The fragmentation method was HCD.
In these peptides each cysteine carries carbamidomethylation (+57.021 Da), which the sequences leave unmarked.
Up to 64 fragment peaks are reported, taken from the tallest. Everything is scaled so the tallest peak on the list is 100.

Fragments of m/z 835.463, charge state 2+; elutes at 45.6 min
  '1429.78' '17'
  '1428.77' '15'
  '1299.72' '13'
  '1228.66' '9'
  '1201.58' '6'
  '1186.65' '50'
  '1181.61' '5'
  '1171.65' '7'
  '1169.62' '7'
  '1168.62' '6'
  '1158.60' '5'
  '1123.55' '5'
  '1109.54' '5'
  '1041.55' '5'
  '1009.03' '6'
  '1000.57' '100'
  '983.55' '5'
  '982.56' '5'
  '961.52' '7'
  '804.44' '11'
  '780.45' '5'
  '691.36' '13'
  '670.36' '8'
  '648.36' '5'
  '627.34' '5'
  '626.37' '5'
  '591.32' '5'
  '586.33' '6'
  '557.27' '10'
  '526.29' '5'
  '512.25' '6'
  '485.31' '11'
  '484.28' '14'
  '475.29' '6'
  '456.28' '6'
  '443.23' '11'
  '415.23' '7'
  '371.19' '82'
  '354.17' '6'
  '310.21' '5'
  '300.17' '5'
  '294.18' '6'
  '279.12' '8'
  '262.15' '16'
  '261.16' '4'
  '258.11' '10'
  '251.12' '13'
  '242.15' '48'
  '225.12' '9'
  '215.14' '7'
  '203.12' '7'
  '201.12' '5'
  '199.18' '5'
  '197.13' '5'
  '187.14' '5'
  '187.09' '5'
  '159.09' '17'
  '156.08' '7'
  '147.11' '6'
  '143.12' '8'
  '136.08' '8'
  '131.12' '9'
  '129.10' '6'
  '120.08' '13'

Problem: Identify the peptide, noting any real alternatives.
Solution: IQEIWPVLSETLNK
Match probability: 0.99

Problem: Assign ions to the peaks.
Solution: y1 = 147.11, y2 = 261.16, y4 = 475.29, y6 = 691.36, y7 = 804.44, y9 = 1000.57, y10 = 1186.65, y11 = 1299.72, y12 = 1428.77, b2 = 242.15, b3 = 371.19, b4 = 484.28, b5 = 670.36, y1-H2O = 129.10, y9-H2O = 982.56, y9-NH3 = 983.55, y10-H2O = 1168.62, y10-NH3 = 1169.62, b2-NH3 = 225.12, b3-NH3 = 354.17, a4 = 456.28, int(TL-CO) = 187.14, int(PV) = 197.13, int(LS) = 201.12, int(TL) = 215.14, int(IW) = 300.17, int(PVL) = 310.21, int(PVLSE) = 526.29, int(QEIW) = 557.27, int(PVLSET) = 627.34, immonium W = 159.09

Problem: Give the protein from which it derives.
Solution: Transportin-3 (TNPO3, Q9Y5L0), residues 638 to 651.